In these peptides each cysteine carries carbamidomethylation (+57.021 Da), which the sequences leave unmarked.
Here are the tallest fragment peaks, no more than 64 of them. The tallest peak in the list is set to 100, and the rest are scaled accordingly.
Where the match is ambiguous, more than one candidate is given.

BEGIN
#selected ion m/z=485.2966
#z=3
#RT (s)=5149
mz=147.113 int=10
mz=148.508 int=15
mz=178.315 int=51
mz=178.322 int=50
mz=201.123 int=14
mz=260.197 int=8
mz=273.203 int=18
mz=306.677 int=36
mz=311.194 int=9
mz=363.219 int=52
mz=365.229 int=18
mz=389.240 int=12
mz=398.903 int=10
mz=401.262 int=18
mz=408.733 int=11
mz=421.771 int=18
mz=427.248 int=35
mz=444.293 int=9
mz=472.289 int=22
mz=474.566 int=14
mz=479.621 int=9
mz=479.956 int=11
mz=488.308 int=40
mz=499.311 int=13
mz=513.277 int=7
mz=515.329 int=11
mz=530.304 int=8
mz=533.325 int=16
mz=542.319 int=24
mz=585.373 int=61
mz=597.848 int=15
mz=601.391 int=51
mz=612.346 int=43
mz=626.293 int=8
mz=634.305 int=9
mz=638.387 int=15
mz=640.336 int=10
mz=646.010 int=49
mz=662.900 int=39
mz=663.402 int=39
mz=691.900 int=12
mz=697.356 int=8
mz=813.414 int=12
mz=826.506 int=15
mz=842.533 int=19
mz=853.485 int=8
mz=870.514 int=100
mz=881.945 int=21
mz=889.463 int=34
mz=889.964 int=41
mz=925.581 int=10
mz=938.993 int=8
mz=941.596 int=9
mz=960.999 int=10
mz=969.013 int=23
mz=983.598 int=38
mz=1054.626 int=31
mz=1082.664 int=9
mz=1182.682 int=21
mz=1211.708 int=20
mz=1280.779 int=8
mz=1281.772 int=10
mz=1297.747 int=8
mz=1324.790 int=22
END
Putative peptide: RVQEVLQLVELK
Assignment confidence: confident
Close rivals: none close
Chemical formula: C65H116N18O19
Calculated mass: 1452.8664 Da
Matched intensity: 62%
Backbone bonds with an ion: 10 of 11
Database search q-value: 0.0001
Neutral mass: 1452.868 Da
Labelled peaks:
y1: 147.113
y2: 260.197
c2: 273.203
b5 2+: 306.677
b6 2+: 363.219
y6 2+: 365.229
y3: 389.240
c3: 401.262
y7 2+: 421.771
b7 2+: 427.248
z4: 472.289
precursor-NH3 3+: 479.621
precursor-NH3 3+ M+1: 479.956
y4: 488.308
b4: 513.277
c4: 530.304
b9 2+: 533.325
z5: 585.373
b10 2+: 597.848
y5: 601.391
b5: 612.346
c11 2+: 662.900
c11 2+ M+1: 663.402
y7: 842.533
b7: 853.485
c7: 870.514
z8: 925.581
y8: 941.596
c8: 983.598
z9: 1054.626
c9: 1082.664
z10: 1182.682
c10: 1211.708
c11: 1324.790

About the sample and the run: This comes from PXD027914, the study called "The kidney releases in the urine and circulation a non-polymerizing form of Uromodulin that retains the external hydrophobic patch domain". Sample conditions: organism: Homo sapiens; method: Orbitrap Fusion Lumos, trypsin digest, EThcD. Digestion of the proteins employed trypsin. How were the ions fragmented? By EThcD.